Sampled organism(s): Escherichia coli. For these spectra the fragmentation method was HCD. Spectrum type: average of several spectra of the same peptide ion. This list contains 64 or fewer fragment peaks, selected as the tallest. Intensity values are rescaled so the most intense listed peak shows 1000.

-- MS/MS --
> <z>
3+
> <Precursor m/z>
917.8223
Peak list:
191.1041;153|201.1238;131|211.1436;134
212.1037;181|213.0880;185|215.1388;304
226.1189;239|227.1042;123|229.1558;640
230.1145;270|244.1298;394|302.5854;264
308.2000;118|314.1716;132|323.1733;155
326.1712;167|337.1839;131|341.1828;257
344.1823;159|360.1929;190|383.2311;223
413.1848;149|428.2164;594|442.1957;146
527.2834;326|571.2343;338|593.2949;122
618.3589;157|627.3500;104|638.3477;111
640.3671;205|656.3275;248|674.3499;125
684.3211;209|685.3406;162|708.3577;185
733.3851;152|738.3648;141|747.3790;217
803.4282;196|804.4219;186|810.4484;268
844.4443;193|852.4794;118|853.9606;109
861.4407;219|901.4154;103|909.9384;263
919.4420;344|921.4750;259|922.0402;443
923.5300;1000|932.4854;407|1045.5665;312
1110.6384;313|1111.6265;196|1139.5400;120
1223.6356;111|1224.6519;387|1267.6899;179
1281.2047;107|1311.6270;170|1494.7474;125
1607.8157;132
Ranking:
#1 EGTRPAVVIPTN(+0.98)EELVIAQDASRLTA [high]
Modified residues: deamidation on N12
Calculated mass: 2750.4450 Da
Cleavages seen: 11 of 25
Protein: Acetate kinase (ackA, P0A6A3)
Residues: 375-400
Taxon: Escherichia coli
Order not shown by the fragments: E1-V8, P10-E14, A21-R23, T25-A26
Identified fragments: 191.1041 [y2]; 428.2164 [internal IAQD]; 618.3589 [y6]; 674.3499 [b13-H2O++]; 733.3851 [y7]; 804.4219 [b15++]; 810.4484 [b8]; 853.9606 [b16++]; 861.4407 [y8]; 923.5300 [b9]; 932.4854 [y9]; 1045.5665 [y10]; 1224.6519 [b23++]; 1281.2047 [b24++]; 1494.7474 [b14]; 1607.8157 [b15]